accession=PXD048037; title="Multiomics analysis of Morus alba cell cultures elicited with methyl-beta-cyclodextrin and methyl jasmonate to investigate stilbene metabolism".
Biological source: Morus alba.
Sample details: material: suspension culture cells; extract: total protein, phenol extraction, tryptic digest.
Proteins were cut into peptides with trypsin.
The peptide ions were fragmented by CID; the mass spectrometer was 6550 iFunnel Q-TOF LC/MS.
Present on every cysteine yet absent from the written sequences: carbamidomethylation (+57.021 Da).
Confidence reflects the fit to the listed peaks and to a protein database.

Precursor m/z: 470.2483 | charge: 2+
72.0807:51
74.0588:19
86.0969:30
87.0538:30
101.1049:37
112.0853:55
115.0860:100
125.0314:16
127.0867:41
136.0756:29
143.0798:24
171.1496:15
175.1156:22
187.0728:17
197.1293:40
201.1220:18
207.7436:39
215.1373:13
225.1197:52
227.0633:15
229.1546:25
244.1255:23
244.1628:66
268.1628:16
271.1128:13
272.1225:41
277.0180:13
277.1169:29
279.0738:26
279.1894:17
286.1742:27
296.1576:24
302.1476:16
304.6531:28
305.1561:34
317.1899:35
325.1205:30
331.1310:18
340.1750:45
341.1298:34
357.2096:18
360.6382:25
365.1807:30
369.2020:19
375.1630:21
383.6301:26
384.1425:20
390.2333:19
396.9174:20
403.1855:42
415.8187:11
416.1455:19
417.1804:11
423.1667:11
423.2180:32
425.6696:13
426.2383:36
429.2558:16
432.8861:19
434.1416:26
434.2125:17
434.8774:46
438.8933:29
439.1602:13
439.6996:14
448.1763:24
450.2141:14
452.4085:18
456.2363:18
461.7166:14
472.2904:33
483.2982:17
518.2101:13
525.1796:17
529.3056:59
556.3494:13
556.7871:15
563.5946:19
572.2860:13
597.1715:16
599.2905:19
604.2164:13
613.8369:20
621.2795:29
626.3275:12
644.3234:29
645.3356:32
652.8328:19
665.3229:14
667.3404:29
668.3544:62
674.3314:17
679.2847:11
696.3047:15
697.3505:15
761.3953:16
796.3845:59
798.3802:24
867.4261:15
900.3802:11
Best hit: (pyro)-QLADGPSIR
Confidence: 90%
Mods: cyclisation to pyroglutamate on the N-terminus
Calculated mass: 938.4821 Da
Precursor error: -0.1 ppm
Backbone bonds with an ion: 5 of 8
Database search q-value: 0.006
Protein match: Aminomethyltransferase (L484_014190, W9RJW9)
Location: 315-323
Precursor neutral mass: 938.482 Da
Stretches of unproven order: Q1-L2, P6-I8
Fragment annotation:
Imm-L/I	86.0969
Imm-R-17	112.0853
y1	175.1156
a2	197.1293
b2	225.1197
a3	268.1628
b3	296.1576
y4	472.2904
y5	529.3056
y6-18	626.3275
y6	644.3234
y7-18	697.3505